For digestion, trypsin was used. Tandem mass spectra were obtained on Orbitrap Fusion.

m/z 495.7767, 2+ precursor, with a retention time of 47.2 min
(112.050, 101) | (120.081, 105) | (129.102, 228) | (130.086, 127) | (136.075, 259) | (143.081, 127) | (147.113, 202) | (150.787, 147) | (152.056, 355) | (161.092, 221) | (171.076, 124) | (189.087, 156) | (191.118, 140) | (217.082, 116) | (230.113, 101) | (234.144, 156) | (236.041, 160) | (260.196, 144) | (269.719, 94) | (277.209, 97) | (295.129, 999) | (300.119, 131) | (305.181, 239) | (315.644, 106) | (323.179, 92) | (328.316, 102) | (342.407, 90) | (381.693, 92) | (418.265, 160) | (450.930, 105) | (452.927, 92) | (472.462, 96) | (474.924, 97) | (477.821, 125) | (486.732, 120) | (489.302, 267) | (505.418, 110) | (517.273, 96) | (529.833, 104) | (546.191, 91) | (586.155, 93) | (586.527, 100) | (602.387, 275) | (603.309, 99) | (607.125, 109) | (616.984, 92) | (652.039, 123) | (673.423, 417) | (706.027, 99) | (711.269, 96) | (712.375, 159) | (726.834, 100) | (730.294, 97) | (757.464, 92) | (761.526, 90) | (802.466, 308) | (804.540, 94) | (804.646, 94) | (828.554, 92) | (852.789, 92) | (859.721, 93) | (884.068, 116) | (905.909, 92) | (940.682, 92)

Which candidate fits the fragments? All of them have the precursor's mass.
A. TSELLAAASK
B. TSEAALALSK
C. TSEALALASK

C = TSEALALASK.

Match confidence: 0.99
Peak identities: 129.102 y1-H2O, 130.086 y1-NH3, 147.113 y1, 161.092 a2, 171.076 b2-H2O, 189.087 b2, 234.144 y2, 300.119 b3-H2O, 305.181 y3, 418.265 y4, 489.302 y5, 602.387 y6, 673.423 y7, 802.466 y8